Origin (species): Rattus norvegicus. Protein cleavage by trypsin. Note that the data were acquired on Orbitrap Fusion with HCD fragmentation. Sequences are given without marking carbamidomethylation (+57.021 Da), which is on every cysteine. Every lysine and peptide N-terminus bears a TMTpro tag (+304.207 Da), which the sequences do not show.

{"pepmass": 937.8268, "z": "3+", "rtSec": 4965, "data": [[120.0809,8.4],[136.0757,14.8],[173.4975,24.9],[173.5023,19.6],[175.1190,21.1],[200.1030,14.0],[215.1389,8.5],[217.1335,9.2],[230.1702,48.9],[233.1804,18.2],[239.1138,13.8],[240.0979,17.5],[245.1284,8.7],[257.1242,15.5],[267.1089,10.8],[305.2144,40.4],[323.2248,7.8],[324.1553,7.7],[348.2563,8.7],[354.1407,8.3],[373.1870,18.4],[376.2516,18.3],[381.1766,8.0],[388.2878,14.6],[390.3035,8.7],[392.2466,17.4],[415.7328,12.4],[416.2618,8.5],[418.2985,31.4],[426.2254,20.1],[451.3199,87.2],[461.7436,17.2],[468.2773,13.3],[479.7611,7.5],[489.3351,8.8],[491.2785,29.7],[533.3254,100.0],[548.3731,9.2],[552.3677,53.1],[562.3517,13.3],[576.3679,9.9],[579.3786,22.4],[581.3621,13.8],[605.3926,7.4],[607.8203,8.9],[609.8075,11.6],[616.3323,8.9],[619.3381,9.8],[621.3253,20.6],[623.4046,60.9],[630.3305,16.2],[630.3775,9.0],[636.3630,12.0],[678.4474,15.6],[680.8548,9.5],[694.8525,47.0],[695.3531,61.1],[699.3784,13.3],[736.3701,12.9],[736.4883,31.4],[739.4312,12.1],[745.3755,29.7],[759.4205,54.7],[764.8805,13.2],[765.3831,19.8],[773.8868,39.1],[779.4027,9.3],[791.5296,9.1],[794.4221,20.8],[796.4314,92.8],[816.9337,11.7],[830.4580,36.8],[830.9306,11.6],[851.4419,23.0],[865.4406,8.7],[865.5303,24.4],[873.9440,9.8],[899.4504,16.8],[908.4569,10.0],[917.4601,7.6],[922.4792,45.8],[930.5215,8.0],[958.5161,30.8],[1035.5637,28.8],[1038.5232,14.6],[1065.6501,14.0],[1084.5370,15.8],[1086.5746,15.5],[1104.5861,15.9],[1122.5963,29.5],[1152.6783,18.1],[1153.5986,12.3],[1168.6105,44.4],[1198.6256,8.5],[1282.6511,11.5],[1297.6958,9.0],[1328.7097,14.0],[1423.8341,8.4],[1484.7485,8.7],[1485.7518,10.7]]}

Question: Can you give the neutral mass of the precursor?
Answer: Neutral mass = 3 × (m/z − 1.00728) = 2810.459 Da.

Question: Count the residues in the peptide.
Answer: Residue count: 22.

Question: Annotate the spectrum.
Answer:
m/z 175.1190: y1 +R
m/z 416.2618: y3 +QL
m/z 699.3784: y6 +GPE
m/z 796.4314: y7 +P
m/z 1168.6105: y10 +PFQ
m/z 1282.6511: y11 +N
m/z 1484.7485: y13 +TT
m/z 418.2985: b1 +L
m/z 533.3254: b2 +D
m/z 630.3775: b3 +P
m/z 759.4205: b4 +E
m/z 830.4580: b5 +A
m/z 958.5161: b6 +Q
m/z 1086.5746: b7 +Q
m/z 779.4027: y7-NH3
m/z 390.3035: a1
m/z 930.5215: a6
m/z 373.1870: PFQ internal
m/z 381.1766: PGPE internal
m/z 120.0809: immonium F
m/z 305.2144: cleaved tag
m/z 1485.7518: y13 M+1

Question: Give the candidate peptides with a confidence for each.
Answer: LDPEAQQQLTTNPFQPGPEQLR, 99%

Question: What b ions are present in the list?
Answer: b1, b2, b3, b4, b5, b6 and b7.